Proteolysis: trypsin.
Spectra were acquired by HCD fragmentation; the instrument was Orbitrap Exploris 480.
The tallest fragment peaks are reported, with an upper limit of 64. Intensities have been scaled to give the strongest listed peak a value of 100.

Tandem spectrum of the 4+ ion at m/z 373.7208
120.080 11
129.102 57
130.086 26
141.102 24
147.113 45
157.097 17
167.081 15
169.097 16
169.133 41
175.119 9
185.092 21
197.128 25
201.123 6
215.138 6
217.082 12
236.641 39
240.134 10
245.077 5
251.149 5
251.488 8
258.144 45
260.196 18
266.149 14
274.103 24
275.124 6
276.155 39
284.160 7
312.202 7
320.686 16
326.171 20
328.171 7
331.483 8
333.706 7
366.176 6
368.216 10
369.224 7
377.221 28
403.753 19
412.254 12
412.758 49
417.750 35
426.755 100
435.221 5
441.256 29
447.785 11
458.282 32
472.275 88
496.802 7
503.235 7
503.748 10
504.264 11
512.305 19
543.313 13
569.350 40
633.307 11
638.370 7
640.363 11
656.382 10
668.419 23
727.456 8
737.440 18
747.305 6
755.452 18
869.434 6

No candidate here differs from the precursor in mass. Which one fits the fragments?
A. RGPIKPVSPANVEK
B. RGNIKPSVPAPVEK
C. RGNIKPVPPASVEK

B; RGNIKPSVPAPVEK.

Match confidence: 0.99
Fragment matches: [(129.102, "y1-H2O"), (130.086, "y1-NH3"), (141.102, "int(PA-CO)"), (147.113, "y1"), (157.097, "int(PS-CO)"), (167.081, "int(PS-H2O)"), (169.097, "int(PA)"), (169.133, "int(VP-CO)"), (185.092, "int(PS)"), (197.128, "int(VP)"), (236.641, "y4++"), (258.144, "y2-H2O"), (266.149, "int(PAP)"), (276.155, "y2"), (284.160, "int(PSV)"), (320.686, "y6++"), (326.171, "int(PVE)"), (328.171, "b3"), (333.706, "b6++"), (368.216, "b7-H2O++"), (377.221, "b7++"), (412.254, "int(KPSV)"), (417.750, "b8-H2O++"), (426.755, "b8++"), (441.256, "b4"), (472.275, "y4"), (543.313, "y5"), (569.350, "b5"), (640.363, "y6")]